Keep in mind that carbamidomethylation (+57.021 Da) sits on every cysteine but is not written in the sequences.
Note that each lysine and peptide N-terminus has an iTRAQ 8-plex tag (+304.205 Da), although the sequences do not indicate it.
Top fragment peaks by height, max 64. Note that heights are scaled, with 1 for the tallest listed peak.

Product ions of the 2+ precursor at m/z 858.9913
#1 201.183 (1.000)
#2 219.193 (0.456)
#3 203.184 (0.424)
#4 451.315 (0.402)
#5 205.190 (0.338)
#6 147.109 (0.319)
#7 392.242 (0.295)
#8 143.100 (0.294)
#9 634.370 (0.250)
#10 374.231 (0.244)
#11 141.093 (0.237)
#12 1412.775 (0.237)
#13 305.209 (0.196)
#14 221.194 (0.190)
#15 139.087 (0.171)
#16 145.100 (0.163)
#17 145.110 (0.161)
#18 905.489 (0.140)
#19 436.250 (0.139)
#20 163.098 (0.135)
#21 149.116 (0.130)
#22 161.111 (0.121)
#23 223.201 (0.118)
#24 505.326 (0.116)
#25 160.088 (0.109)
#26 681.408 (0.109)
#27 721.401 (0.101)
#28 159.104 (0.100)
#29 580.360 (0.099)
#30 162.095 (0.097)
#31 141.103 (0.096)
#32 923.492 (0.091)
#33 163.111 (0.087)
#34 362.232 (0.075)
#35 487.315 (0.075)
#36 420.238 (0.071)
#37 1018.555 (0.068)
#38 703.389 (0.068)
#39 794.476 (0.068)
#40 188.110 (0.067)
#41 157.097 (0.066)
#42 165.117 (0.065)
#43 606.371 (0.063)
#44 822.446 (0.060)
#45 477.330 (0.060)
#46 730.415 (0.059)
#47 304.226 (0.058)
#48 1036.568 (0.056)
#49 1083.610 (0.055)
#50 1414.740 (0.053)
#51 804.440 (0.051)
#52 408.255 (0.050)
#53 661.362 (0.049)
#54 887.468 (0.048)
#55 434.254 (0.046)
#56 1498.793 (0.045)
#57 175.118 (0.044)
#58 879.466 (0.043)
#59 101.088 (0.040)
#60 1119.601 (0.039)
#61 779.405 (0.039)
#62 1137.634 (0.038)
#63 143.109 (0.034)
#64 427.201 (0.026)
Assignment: SLESTTLTEK
How sure: near certain
Modified residues: only the fixed ones | Chemical formula: C60[13C]14H129N17[15N]2O26 | Calculated mass: 1715.9767 Da | Mass error: -5.0 ppm | Intensity explained: 28% | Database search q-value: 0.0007 | Species: Homo sapiens
Peak annotations: 305.209 is intact tag; 392.242 is b1; 451.315 is y1; 477.330 is a2; 487.315 is b2-H2O; 505.326 is b2; 580.360 is y2; 606.371 is a3; 634.370 is b3; 681.408 is y3; 703.389 is b4-H2O; 721.401 is b4; 794.476 is y4; 804.440 is b5-H2O; 822.446 is b5; 905.489 is b6-H2O; 923.492 is b6; 1018.555 is b7-H2O; 1036.568 is b7; 1083.610 is y7; 1119.601 is b8-H2O; 1137.634 is b8

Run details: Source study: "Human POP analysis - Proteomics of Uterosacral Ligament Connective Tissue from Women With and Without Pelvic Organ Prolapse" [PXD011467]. Derived from Homo sapiens. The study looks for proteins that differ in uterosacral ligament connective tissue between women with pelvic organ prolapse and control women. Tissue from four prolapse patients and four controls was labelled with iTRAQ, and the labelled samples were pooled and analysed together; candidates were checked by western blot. Sample details: material: uterosacral ligament connective tissue. Protease used: trypsin. The measurements were made on Q Exactive.